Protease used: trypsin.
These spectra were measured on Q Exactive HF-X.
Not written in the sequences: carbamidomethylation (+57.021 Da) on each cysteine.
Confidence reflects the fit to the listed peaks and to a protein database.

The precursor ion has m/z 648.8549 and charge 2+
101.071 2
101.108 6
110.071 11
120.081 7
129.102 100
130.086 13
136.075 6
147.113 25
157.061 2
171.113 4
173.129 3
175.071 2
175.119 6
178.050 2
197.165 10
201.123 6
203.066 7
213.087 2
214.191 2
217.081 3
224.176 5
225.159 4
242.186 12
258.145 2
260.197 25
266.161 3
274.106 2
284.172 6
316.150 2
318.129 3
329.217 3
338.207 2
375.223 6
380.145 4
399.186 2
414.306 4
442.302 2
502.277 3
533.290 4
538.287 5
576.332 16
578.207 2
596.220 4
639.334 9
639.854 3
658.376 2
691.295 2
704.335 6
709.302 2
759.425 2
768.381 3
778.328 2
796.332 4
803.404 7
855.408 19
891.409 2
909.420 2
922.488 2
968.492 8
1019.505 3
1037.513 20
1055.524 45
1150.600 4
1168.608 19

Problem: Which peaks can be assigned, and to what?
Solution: 147.113 [y1 +K], 260.197 [y2 +L], 375.223 [y3 +D], 538.287 [y4 +Y], 639.334 [y5 +T], 768.381 [y6 +E], 855.408 [y7 +S], 968.492 [y8 +I], 1055.524 [y9 +S], 1168.608 [y10 +L], 242.186 [b2 +KL], 329.217 [b3 +S], 442.302 [b4 +I], 658.376 [b6 +SE], 759.425 [b7 +T], 922.488 [b8 +Y], 1037.513 [b9 +D], 1150.600 [b10 +L], 129.102 [y1-H2O], 130.086 [y1-NH3], 224.176 [b2-H2O], 225.159 [b2-NH3], 1019.505 [b9-H2O], 101.108 [a1], 214.191 [a2], 414.306 [a4], 639.854 [precursor-H2O^2], 173.129 [internal LS-CO], 201.123 [internal LS], 217.081 [internal SE], 318.129 [internal SET], 380.145 [internal TYD], 136.075 [Y immonium]

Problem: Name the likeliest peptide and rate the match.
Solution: KLSISETYDLK 0.99

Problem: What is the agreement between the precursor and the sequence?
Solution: The calculated m/z is 648.8559, so the error is -1.6 ppm.

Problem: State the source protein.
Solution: Alpha-1-antiproteinase (SERPINA1, P34955, Bos taurus), residues 312 to 322.

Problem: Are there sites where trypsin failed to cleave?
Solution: 1 in total, after K1.

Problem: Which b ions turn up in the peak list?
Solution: b2, b3, b4, b6, b7, b8, b9 and b10.